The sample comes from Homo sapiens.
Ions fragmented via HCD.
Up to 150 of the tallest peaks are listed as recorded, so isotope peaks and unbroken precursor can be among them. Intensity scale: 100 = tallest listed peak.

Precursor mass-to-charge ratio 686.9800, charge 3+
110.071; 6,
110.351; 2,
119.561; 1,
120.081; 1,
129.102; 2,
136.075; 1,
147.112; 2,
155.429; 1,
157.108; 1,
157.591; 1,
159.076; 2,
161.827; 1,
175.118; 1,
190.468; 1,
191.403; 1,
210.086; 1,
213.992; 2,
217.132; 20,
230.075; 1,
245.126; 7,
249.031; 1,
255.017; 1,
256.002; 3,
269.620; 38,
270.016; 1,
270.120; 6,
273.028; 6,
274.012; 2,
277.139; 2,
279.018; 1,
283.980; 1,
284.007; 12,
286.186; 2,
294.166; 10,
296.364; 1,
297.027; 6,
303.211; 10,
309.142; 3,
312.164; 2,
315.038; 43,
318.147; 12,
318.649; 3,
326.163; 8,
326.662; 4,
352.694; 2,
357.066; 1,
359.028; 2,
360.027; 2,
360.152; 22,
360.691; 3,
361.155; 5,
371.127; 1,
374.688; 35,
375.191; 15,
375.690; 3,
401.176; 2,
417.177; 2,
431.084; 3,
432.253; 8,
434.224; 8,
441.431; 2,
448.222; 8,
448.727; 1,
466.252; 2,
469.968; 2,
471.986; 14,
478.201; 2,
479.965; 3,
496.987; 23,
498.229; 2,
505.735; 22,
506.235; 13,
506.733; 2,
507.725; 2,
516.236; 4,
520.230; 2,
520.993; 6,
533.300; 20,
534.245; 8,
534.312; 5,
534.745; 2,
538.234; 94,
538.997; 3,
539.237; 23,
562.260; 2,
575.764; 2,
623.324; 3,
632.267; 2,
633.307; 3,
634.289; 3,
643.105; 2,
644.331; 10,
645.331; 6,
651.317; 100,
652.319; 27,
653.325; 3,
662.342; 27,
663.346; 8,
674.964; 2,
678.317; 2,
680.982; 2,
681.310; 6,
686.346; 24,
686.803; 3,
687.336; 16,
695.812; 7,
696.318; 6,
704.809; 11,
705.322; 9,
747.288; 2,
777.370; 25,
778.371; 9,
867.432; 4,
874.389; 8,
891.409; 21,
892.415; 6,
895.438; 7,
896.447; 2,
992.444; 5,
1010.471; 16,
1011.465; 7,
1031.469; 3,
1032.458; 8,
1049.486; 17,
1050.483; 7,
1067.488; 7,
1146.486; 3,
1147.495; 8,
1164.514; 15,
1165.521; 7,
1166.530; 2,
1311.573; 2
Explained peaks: b2+ +HR (294.166), b4+ +ED (538.234), b4++ (269.620), b5+ +I (651.317), b5++ (326.163), b6++ +P (374.688), b7+ +F (895.438), b7++ (448.222), b8+ +D (1010.471), b8++ (505.735), b9+ +G (1067.488), b9++ (534.245), y4-NH3+ (516.236), b2-NH3+ (277.139), b5-H2O+ (633.307), b5-NH3+ (634.289), b8-H2O+ (992.444), b10-H2O++ (575.764), a5+ (623.324), internal-GT (159.076), internal-PF-CO (217.132), internal-ND (230.075), internal-PF (245.126), internal-PFD (360.152), internal-RED (401.176), internal-PFDG (417.177), internal-PFDGTN (632.267), imm(H) (110.071), imm(F) (120.081), b4++ isotope (270.120), b5++ isotope (326.662), internal-PFD isotope (361.155), b6++ isotope (375.191), b6++ 2nd isotope (375.690), b7++ isotope (448.727), b8++ isotope (506.235), b8++ 2nd isotope (506.733), b9++ isotope (534.745), b4+ isotope (539.237), b5+ isotope (652.319), b5+ 2nd isotope (653.325), b7+ isotope (896.447)
Best hit: HREDIPFDGTNDETERQ
Confidence: 90%
Other candidates: n/a
Modified residues: none; Mass error: +6.9 ppm; Explained intensity: 50%; Bond coverage: 7 of 16; Source protein: RWD domain-containing protein 2B (RWDD2B, P57060); Position in protein: 255-271; Organism: Homo sapiens; Measured neutral mass: 2057.918 Da; Order not fixed by the main ion series: H1-R2, E3-D4, T10-Q17